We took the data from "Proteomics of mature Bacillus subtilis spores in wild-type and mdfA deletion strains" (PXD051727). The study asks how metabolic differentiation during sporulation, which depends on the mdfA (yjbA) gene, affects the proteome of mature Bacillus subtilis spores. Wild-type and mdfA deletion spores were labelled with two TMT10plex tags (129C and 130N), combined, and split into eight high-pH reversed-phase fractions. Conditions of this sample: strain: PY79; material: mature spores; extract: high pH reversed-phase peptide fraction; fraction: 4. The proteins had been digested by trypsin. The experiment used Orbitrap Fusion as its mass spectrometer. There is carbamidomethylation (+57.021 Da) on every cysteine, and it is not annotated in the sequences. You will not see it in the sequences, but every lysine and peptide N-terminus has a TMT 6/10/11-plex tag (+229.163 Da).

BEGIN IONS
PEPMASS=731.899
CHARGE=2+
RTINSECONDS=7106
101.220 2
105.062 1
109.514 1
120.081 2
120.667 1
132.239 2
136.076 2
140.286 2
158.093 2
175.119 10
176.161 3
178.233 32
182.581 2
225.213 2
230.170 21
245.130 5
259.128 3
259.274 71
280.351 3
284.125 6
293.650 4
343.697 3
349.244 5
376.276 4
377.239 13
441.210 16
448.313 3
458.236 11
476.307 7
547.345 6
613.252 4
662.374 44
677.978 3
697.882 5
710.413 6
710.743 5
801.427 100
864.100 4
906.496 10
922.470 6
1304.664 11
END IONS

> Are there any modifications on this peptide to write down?
No, there is none to report.

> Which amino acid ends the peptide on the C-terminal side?
Residue: arginine (R).

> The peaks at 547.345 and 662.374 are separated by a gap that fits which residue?
The gap equals 115.029 and corresponds to aspartate (D), which has a residue mass of 115.027.

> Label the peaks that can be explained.
175.12 y1
458.24 y4
801.43 y7
377.24 b1
476.31 b2
547.35 b3
662.37 b4
906.50 b6
158.09 y1-NH3
441.21 y4-NH3
349.24 a1
448.31 a2
245.13 int PF
284.13 int ADP
120.08 imm F
230.17 cleaved tag

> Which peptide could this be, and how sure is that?
FVADPFVPGER
Confidence: secure

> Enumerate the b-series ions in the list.
b1, b2, b3, b4 and b6.

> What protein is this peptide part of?
Surfactin synthase subunit 1 (srfAA, P27206), residues 2900 to 2910 (not unique: other genes encoding it, 1).